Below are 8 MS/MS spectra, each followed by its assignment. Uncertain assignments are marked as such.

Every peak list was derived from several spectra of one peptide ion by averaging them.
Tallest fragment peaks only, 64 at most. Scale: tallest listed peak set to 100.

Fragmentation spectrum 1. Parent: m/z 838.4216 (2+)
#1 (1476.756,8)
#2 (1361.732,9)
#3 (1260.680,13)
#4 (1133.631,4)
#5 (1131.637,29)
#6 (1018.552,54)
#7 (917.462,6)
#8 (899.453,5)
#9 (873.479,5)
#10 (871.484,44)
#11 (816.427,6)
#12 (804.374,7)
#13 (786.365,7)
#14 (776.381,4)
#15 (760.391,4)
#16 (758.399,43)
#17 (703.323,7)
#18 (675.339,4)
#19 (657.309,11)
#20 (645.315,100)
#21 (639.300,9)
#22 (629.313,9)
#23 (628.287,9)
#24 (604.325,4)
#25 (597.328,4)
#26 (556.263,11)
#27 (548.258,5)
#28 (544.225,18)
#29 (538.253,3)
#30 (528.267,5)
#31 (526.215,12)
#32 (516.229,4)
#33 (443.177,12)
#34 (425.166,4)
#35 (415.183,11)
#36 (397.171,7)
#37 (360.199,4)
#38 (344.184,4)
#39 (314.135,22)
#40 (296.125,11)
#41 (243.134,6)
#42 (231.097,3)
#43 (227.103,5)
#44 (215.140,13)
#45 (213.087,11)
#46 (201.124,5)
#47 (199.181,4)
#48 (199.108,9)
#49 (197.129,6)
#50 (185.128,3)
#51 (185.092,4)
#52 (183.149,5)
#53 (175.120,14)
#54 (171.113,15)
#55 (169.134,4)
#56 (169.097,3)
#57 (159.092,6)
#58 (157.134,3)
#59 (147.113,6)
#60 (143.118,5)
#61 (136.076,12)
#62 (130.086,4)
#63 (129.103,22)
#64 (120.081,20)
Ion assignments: [(120.081, "immonium F"), (171.113, "a2"), (175.120, "y1"), (199.108, "b2"), (296.125, "b3-H2O"), (314.135, "b3"), (344.184, "int TEL"), (397.171, "b4-H2O"), (415.183, "b4"), (443.177, "int PDTE"), (516.229, "a5"), (526.215, "b5-H2O"), (544.225, "b5"), (556.263, "int PDTEL"), (629.313, "a6"), (639.300, "b6-H2O"), (657.309, "b6"), (703.323, "int PDTELF"), (776.381, "a7"), (786.365, "b7-H2O"), (804.374, "b7"), (899.453, "b8-H2O"), (917.462, "b8")]
Rank 1: TPDTELFLLPGMAN(+0.98)R
Posterior probability: 99%
Molecular formula: C74H118N18O24S | Residues the ladder does not order: T1-P2, L9-N14

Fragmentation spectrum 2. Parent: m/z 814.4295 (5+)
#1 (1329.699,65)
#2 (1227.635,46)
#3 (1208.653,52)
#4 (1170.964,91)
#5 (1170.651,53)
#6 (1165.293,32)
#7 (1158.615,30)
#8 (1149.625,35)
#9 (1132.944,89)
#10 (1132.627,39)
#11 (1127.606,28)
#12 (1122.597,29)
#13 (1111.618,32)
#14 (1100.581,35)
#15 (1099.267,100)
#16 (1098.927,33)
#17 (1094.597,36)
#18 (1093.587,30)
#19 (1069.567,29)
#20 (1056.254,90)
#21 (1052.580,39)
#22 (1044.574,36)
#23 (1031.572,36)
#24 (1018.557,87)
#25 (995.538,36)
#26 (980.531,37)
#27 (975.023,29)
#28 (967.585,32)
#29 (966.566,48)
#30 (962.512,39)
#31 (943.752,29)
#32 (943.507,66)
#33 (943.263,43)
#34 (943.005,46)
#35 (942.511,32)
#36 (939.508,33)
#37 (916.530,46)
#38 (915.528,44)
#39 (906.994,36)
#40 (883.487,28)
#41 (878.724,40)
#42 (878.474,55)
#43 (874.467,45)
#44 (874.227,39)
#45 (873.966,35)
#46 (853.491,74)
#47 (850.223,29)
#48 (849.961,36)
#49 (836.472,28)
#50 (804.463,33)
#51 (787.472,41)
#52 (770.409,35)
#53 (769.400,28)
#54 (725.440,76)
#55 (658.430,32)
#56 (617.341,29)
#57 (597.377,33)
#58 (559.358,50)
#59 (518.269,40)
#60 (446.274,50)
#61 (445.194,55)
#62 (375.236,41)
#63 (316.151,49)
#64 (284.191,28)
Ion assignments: [(316.151, "b3"), (445.194, "b4"), (597.377, "y5"), (725.440, "y6"), (836.472, "y7-NH3"), (853.491, "y7"), (942.511, "y24^3"), (966.566, "y8"), (967.585, "y8+i"), (1018.557, "y26^3"), (1056.254, "y27^3"), (1093.587, "y19^2"), (1099.267, "y28^3"), (1132.944, "y29^3"), (1170.964, "y30^3"), (1208.653, "y31^3")]
Rank 1: SVEELNTELLN(+0.98)LLREQFNLRM(+15.99)QAASGQLQQSHLLK
Posterior probability: 45%
Also possible: SVEELN(+0.98)TELLNLLREQFNLRM(+15.99)QAASGQLQQSHLLK (confidence 40%); SVEELNTELLNLLREQFN(+0.98)LRM(+15.99)QAASGQLQQSHLLK (confidence 5%)
The site of the modification is ambiguous.

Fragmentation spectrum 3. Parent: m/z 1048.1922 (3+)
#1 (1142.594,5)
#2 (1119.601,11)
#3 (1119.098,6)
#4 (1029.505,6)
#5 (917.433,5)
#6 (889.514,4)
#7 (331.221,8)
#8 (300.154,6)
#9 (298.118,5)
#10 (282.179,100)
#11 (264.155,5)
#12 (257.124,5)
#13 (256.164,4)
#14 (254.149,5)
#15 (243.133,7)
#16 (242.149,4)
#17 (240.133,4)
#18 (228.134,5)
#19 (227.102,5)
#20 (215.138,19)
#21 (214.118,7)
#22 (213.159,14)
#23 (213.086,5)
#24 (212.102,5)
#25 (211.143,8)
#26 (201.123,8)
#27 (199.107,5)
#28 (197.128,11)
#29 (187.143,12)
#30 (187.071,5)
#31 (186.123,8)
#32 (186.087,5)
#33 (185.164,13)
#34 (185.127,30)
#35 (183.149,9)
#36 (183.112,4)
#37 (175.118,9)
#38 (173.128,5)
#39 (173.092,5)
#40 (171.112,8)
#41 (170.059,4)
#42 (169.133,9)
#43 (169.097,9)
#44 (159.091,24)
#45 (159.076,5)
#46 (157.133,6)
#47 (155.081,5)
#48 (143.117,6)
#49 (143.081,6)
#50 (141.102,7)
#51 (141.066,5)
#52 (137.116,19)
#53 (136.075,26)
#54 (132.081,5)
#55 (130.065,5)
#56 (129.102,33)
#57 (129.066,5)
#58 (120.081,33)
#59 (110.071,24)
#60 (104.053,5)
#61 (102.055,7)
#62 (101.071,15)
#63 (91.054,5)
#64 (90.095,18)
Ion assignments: [(102.055, "immonium E"), (110.071, "immonium H"), (120.081, "immonium F"), (136.075, "immonium Y"), (175.118, "y1"), (187.143, "a2"), (197.128, "b2-H2O"), (215.138, "b2"), (889.514, "y7"), (1119.601, "y9")]
Rank 1: TLYEKLFDAHVVYEAEN(+0.98)ETPLLYIDR
Posterior probability: 60%

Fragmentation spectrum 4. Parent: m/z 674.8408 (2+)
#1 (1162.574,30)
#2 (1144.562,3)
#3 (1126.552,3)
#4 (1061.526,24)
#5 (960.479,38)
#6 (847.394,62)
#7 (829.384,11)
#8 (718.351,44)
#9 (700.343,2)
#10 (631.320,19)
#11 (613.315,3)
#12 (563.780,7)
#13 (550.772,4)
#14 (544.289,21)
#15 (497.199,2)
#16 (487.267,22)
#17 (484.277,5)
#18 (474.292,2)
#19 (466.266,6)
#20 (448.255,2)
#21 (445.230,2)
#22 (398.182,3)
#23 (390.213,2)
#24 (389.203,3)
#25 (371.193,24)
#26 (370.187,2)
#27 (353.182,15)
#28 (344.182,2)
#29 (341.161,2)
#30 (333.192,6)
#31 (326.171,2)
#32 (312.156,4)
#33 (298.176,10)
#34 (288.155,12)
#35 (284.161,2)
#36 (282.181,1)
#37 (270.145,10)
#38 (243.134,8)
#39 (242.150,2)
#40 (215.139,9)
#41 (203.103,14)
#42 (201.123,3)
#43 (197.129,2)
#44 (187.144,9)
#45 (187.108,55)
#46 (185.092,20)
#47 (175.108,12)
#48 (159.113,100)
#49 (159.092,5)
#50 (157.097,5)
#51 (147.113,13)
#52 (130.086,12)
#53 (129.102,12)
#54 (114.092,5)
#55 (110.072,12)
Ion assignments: [(129.102, "y1-H2O"), (130.086, "y1-NH3"), (147.113, "y1"), (159.092, "immonium W"), (159.113, "a2"), (175.108, "int TT-CO"), (185.092, "int TT-H2O"), (187.108, "b2"), (187.144, "int TL-CO"), (197.129, "int TL-H2O"), (201.123, "int VT"), (203.103, "int TT"), (215.139, "int TL"), (243.134, "int LE"), (270.145, "b3-H2O"), (288.155, "b3"), (326.171, "int TLE-H2O"), (333.192, "y2"), (341.161, "int PGW"), (344.182, "int TLE"), (371.193, "b4-H2O"), (389.203, "b4"), (390.213, "y3"), (398.182, "int GPGW"), (445.230, "int TTLE"), (484.277, "b5-H2O"), (487.267, "y4"), (544.289, "y5"), (613.315, "b6-H2O"), (829.384, "y8-H2O"), (847.394, "y8"), (960.479, "y9"), (1061.526, "y10"), (1144.562, "y11-H2O"), (1162.574, "y11")]
Rank 1: SVTTLESSGPGWK
Posterior probability: 99%
Molecular formula: C59H93N15O21 | Residues the ladder does not order: S1-V2, E6-S8

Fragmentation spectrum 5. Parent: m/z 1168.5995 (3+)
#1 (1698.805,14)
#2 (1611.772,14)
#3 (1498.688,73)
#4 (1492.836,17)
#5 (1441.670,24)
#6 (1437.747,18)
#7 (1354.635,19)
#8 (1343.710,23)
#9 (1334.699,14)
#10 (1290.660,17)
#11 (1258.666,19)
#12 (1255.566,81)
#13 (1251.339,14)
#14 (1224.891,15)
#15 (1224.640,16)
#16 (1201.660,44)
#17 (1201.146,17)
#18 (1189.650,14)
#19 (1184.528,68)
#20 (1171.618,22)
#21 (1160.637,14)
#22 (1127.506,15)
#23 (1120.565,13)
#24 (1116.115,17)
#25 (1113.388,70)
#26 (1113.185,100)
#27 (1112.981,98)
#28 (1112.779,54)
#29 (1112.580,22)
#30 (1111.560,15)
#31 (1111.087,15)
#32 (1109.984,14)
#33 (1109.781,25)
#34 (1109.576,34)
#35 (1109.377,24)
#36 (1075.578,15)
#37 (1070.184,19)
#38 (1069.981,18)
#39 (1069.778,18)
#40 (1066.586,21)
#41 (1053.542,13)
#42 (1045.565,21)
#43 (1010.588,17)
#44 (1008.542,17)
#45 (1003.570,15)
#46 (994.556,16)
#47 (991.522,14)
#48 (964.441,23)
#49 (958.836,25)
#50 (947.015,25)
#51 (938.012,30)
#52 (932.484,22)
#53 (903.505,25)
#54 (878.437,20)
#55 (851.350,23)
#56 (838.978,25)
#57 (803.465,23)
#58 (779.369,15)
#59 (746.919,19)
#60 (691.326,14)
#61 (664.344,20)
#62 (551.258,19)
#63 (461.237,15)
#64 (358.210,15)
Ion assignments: [(358.210, "b3"), (461.237, "y4"), (691.326, "y6"), (746.919, "b15^2"), (803.465, "b16^2"), (838.978, "b17^2"), (851.350, "y7"), (903.505, "b18^2"), (938.012, "b19-H2O^2"), (947.015, "b19^2"), (964.441, "y8"), (994.556, "b20-H2O^2"), (1003.570, "b20^2"), (1066.586, "b22-H2O^2"), (1075.578, "b22^2"), (1116.115, "b23-H2O^2"), (1127.506, "y9"), (1160.637, "b24^2"), (1184.528, "y10"), (1189.650, "b12-H2O"), (1255.566, "y11"), (1354.635, "y12"), (1441.670, "y13"), (1492.836, "b15"), (1498.688, "y14"), (1611.772, "y15"), (1698.805, "y16")]
Rank 1: TKQPFGLLHGGASVVLAESIGSVAGYLC(+57.02)TEGEQK
Posterior probability: 90%
Molecular formula: C154H247N41O50S | Residues the ladder does not order: T1-Q3, P4-V15, T29-E30, G31-K34

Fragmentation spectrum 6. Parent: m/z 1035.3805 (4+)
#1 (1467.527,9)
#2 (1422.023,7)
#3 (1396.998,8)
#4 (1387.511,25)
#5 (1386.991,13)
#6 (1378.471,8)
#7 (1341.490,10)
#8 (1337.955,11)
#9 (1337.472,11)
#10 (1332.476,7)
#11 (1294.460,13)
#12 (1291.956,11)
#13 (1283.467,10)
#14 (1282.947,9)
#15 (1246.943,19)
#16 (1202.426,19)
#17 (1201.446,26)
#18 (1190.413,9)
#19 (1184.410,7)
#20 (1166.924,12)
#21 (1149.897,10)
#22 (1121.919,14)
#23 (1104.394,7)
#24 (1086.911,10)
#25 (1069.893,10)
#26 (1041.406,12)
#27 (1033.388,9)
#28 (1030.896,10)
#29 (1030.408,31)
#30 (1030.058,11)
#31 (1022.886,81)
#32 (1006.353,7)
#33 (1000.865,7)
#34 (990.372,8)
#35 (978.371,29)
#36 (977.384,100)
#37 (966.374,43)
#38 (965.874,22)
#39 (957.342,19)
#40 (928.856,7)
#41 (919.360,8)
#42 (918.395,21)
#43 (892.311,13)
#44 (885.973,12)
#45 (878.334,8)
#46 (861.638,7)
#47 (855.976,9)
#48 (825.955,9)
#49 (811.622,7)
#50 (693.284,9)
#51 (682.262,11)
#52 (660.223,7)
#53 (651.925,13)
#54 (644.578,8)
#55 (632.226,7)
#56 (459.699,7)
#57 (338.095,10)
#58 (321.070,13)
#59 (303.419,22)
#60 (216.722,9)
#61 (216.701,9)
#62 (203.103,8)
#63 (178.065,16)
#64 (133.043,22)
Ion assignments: [(133.043, "immonium C(cam)"), (203.103, "b2"), (459.699, "y7^2"), (632.226, "b10^2"), (660.223, "b5"), (918.395, "y7"), (957.342, "b15^2"), (978.371, "b23^3"), (1000.865, "y15^2"), (1030.896, "p-H2O^4"), (1069.893, "b17^2"), (1149.897, "b18^2"), (1332.476, "b11-H2O"), (1337.472, "b21^2"), (1337.955, "b21^2+i"), (1378.471, "b22-NH3^2"), (1386.991, "b22^2"), (1387.511, "b22^2+i")]
Rank 1: TTC(+57.02)C(+57.02)HPSC(+57.02)C(+57.02)VSSC(+57.02)C(+57.02)RPQC(+57.02)C(+57.02)QSVC(+57.02)C(+57.02)QPTC(+57.02)C(+57.02)RPQ
Posterior probability: 90%
Molecular formula: C152H248N56O56S12 | Residues the ladder does not order: C3-H5, P6-V10, S11-R15, P16-Q17, C19-S21, C24-Q25, P26-Q32

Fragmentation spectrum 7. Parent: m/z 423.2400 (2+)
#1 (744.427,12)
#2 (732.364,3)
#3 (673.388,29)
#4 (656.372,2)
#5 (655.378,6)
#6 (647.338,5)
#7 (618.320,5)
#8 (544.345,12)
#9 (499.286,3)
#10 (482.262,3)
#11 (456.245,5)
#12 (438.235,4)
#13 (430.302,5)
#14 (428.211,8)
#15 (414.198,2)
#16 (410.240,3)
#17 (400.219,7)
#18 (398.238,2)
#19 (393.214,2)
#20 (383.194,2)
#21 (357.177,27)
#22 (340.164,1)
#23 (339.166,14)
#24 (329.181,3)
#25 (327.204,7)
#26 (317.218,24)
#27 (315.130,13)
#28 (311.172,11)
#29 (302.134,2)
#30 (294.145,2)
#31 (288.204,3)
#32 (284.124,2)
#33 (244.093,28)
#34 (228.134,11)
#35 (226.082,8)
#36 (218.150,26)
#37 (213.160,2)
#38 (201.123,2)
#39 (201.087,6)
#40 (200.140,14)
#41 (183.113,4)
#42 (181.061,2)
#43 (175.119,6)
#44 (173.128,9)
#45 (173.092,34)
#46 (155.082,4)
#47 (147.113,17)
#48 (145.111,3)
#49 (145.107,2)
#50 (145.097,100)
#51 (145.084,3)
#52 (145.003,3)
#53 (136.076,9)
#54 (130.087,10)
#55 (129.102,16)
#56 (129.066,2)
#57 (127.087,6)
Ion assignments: [(129.102, "y1-H2O"), (130.087, "y1-NH3"), (145.097, "a2"), (147.113, "y1"), (155.082, "b2-H2O"), (173.092, "b2"), (200.140, "y2-H2O"), (201.087, "int AE"), (201.123, "y2-NH3"), (213.160, "int IV"), (218.150, "y2"), (226.082, "int EN-H2O"), (228.134, "int NI"), (244.093, "int EN"), (284.124, "b3-H2O"), (302.134, "b3"), (315.130, "int AEN"), (317.218, "y3"), (327.204, "int NIV"), (339.166, "int ENI-H2O"), (340.164, "int ENI-H2O+i"), (357.177, "int ENI"), (398.238, "int NIVA"), (428.211, "int AENI"), (430.302, "y4"), (456.245, "int ENIV"), (544.345, "y5"), (655.378, "y6-H2O"), (656.372, "y6-H2O+i"), (673.388, "y6"), (744.427, "y7")]
Rank 1: TAENIVAK
Posterior probability: 99%
Molecular formula: C36H64N10O13 | Residues the ladder does not order: none

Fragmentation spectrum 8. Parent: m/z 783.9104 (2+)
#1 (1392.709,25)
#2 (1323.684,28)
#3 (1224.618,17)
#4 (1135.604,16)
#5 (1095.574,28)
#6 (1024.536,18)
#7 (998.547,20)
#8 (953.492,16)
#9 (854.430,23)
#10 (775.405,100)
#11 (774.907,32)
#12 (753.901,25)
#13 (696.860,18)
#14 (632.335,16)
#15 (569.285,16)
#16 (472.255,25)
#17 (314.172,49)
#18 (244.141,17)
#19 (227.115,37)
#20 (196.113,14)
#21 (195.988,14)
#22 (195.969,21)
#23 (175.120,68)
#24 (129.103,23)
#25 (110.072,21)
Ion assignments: [(110.072, "immonium H"), (175.120, "y1"), (227.115, "b2-NH3"), (244.141, "b2"), (472.255, "b4"), (569.285, "y4"), (632.335, "b11^2"), (696.860, "b12^2"), (774.907, "p-H2O^2"), (775.405, "p-NH3^2"), (854.430, "y6"), (953.492, "y7"), (998.547, "b9"), (1024.536, "y8"), (1095.574, "y9"), (1135.604, "b10"), (1224.618, "y10"), (1323.684, "y11"), (1392.709, "b12")]
Rank 1: SRVEAAVWVHQER
Posterior probability: 99%
Molecular formula: C68H107N23O20 | Residues the ladder does not order: S1-R2, W8-V9

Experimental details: The sample analysed here came from Escherichia coli. The fragments were produced by HCD.